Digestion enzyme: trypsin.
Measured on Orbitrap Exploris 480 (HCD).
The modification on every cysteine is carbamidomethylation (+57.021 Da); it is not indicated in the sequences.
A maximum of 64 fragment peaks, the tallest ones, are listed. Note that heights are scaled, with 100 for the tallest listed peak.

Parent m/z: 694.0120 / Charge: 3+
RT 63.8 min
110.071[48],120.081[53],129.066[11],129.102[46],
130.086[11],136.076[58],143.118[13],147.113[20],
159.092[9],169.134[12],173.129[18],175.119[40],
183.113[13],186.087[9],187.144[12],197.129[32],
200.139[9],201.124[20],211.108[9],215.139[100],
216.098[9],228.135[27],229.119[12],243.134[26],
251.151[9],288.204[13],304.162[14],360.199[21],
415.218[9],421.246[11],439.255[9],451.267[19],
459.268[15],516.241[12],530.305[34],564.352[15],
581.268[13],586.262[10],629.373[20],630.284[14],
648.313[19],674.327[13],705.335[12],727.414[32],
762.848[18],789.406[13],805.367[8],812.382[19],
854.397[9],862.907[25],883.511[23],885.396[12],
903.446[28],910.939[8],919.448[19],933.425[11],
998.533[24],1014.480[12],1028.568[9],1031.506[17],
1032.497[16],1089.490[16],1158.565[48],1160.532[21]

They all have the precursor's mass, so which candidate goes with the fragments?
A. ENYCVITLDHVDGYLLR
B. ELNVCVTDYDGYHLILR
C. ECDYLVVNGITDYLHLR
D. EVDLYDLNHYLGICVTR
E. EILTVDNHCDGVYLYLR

Candidate E, EILTVDNHCDGVYLYLR.

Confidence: 0.99
Peaks accounted for: immonium H = 110.071; immonium Y = 136.076; TV-CO internal = 173.129; y1 = 175.119; TV-H2O internal = 183.113; TV internal = 201.124; a2 = 215.139; b2 = 243.134; y2 = 288.204; b4-H2O = 439.255; y3 = 451.267; y4 = 564.352; y10++ = 648.313; y11++ = 705.335; y5 = 727.414; y12++ = 762.848; y13++ = 812.382; y14-NH3++ = 854.397; y14++ = 862.907; y7 = 883.511; y15-NH3++ = 910.939; y15++ = 919.448; y8 = 998.533; y9 = 1158.565